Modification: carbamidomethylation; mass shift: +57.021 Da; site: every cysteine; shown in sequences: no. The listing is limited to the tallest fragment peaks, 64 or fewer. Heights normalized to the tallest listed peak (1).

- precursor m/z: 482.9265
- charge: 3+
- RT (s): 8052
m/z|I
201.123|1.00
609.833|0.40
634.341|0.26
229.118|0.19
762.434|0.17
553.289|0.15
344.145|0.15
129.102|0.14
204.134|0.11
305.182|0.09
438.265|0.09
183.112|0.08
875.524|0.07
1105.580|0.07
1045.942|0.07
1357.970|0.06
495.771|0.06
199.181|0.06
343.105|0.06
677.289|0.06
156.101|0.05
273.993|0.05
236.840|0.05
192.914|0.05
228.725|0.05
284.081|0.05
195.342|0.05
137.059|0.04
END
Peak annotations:
m/z 129.102: y(1)-H2O
m/z 201.123: a(2)
m/z 204.134: y(2)
m/z 229.118: b(2)
m/z 305.182: y(3)
m/z 344.145: internal-LDD
m/z 438.265: y(8) 2+
m/z 495.771: y(9) 2+
m/z 553.289: y(10) 2+
m/z 609.833: y(11) 2+
m/z 634.341: y(6)
m/z 762.434: y(7)
m/z 875.524: y(8)
m/z 1105.580: y(10)
Peptide call: DLLDDLKSELTGK
Estimated confidence: 0.99
Precursor error: -2.5 ppm
Intensity explained: 79%
Cleavages seen: 8 of 12
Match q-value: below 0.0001
Source protein: Annexin A5 (ANXA5, P08758)
Measured neutral mass: 1445.758 Da

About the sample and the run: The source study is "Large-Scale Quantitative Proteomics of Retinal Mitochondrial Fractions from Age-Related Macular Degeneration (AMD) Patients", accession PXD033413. The sample was taken from Homo sapiens. Recorded for this sample: material: retinal pigment epithelium, organelle-enriched fraction; clinical group: no AMD (Minnesota Grading System stage 1). Protein digestion was performed with trypsin. MS/MS acquired on Orbitrap Fusion Lumos.